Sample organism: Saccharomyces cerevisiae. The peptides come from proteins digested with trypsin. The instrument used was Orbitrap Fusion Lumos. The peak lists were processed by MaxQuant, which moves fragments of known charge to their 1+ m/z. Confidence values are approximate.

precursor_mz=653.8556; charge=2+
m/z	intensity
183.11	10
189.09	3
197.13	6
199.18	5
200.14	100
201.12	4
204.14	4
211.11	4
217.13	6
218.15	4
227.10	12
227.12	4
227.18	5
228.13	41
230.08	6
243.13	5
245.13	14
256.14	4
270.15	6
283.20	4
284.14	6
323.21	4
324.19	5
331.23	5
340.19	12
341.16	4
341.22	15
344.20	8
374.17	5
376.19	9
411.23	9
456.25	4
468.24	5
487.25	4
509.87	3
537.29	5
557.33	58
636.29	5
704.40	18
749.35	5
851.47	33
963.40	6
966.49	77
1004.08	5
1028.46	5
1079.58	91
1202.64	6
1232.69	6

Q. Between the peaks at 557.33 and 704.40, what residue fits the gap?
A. Delta = 147.07; match: phenylalanine (F) (residue mass 147.07).

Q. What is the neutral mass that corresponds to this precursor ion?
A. With 1.00728 as the proton mass, (m/z − 1.00728) × 2 = 1305.697 Da.

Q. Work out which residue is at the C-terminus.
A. K, that is, lysine.

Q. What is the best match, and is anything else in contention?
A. NLLDFFPEIAK, firm

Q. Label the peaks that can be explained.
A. a2 at 200.14, y9 at 1079.58, y8 at 966.49, y5 at 557.33, b2 at 228.13, y7 at 851.47, y6 at 704.40, b3 at 341.22, internal FP at 245.13, internal PEI at 340.19, internal PE at 227.10, internal PEIA at 411.23, internal LDF at 376.19, internal FP-CO at 217.13, internal LL at 227.18, y3 at 331.23, internal LL-CO at 199.18, internal FPE at 374.17, b3-NH3 at 324.19, internal EI at 243.13, y2 at 218.15, b4 at 456.25, y2-NH3 at 201.12, internal FPEI at 487.25, b2-NH3 at 211.11, b3-H2O at 323.21

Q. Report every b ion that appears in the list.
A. b2, b3 and b4.

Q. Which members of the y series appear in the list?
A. y2, y3, y5, y6, y7, y8 and y9.

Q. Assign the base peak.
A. That's a2 at m/z 200.14, in other words the first 2 residues (NL), charge 1+, minus CO.